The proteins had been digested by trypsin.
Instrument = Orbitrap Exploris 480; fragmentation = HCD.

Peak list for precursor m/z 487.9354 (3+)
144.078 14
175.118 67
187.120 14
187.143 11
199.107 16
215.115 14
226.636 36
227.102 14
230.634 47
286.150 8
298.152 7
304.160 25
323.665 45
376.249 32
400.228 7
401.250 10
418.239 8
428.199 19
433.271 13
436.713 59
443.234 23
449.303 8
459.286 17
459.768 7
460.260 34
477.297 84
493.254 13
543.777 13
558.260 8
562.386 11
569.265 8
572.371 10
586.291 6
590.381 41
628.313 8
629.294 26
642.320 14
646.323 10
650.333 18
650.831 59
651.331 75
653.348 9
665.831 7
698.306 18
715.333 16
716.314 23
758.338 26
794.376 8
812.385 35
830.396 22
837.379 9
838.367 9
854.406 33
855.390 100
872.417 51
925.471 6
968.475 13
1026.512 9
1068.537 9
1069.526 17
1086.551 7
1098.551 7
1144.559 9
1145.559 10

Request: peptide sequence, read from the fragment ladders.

For the precursor at m/z 487.9354 in charge state 3+, the neutral mass is 1460.784 Da.

y series (read from the C-terminus; start 19.018, water plus a proton):
y1 175.118: +156.100 = R
y2 304.160: +129.042 = E
y3 460.260: +156.100 = R
y ion 646.323: +186.063 = a gap that may be W, or A + D, or E + G (this step gives no order)
y ion 872.417: +226.094 = a gap that may be E + P (this step gives no order)
y ion 1086.551: +214.134 = a gap that may be L/I + T (this step gives no order)
MH+ minus the last y ion: 375.24 = A with the terminal +304.21

b series, N-terminal end first, starting from the mass of a proton (1.007):
b1 376.249: +375.242 = A with the terminal +304.21
b2 477.297: +101.048 = T
b3 590.381: +113.084 = L/I

Result: [TMTpro]-ATL(226.094 Da)(186.063 Da)RER, incomplete where a mass is shown. L stands for leucine or isoleucine, which have the same mass.

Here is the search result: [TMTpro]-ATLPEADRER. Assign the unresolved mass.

PE accounts for the 226.094 gap (calc. 226.095).
AD accounts for the 186.063 gap (calc. 186.064).
Peptide mass: 1460.791 Da (calculated).

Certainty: secure, 99%
Fragment assignments:
855.39 → y7-NH3
477.30 → b2
175.12 → y1
436.71 → y7++
872.42 → y7
230.63 → y3++
323.67 → y5++
590.38 → b3
460.26 → y3
854.41 → y7-H2O
376.25 → b1
629.29 → y5-NH3
758.34 → y6-NH3
304.16 → y2
443.23 → y3-NH3
428.20 → y7-NH3++
698.31 → internal-PEADRE
459.29 → b2-H2O
1069.53 → y9-NH3
199.11 → internal-PE-CO
227.10 → internal-PE
968.48 → y8-NH3
543.78 → y9++
493.25 → y8++
562.39 → a3
646.32 → y5
572.37 → b3-H2O
1068.54 → y9-H2O
286.15 → y2-H2O
449.30 → a2
558.26 → y4-NH3
628.31 → y5-H2O
569.27 → internal-PEADR
1086.55 → y9